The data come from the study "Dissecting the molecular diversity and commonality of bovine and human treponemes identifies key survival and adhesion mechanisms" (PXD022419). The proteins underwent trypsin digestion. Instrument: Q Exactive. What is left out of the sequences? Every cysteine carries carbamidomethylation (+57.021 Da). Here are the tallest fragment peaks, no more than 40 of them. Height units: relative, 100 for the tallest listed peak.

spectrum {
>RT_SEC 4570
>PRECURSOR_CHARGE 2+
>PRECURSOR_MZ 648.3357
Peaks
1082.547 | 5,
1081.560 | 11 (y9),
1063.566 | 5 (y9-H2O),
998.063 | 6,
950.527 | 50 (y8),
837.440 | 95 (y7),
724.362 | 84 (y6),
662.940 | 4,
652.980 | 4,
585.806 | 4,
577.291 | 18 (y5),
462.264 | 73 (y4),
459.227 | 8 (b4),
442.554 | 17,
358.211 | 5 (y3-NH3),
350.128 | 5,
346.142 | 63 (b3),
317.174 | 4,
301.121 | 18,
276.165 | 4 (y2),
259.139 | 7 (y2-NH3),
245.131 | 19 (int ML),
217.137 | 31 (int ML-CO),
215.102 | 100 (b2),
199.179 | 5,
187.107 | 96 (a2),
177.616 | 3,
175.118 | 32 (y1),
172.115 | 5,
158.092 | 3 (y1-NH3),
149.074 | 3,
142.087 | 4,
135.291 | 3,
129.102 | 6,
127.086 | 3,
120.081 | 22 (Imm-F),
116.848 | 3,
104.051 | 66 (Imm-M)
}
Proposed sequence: DVMLLFDSVTR
Confidence: firm
Elemental formula: C57H94N14O18S
Calculated mass: 1294.6591 Da
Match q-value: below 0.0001
Measured neutral mass: 1294.657 Da
Order not shown by the fragments: D1-V2, S8-V9